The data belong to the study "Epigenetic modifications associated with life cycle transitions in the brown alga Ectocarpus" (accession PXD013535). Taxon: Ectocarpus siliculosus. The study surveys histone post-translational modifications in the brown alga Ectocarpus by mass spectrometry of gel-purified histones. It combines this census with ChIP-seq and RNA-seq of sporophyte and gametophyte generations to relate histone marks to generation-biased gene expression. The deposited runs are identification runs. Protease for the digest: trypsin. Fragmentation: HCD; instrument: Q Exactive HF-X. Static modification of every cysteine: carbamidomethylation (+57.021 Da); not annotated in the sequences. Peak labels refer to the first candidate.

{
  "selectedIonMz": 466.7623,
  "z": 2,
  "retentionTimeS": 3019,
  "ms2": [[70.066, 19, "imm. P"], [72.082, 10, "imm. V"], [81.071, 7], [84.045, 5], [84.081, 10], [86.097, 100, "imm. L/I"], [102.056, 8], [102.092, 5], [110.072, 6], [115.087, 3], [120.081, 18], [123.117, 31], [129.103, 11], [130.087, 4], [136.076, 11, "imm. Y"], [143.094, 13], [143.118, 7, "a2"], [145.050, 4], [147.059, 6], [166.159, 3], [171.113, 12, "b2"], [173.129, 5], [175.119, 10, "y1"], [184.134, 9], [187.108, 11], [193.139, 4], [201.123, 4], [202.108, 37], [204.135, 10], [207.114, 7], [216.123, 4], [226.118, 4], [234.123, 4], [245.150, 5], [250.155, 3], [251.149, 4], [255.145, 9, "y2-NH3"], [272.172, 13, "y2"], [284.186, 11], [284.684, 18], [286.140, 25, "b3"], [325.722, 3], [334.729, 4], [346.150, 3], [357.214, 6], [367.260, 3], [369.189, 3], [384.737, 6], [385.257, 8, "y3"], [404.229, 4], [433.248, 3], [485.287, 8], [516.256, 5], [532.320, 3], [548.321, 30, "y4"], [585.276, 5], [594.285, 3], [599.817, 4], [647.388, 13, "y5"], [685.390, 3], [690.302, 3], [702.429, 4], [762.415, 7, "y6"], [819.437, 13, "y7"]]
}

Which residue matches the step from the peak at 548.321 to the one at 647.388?
A residue mass of 99.068, that of valine (V), matches the observed gap of 99.067.

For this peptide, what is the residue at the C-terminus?
Residue: arginine (R).

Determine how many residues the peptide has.
The peptide is 8 residues long.

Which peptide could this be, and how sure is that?
#1 LGDVYIPR, 0.99

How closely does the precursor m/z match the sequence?
The error is -2.9 ppm, given a calculated m/z of 466.7636.

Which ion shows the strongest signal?
m/z 86.097 = imm. L/I; the immonium ion of leucine or isoleucine.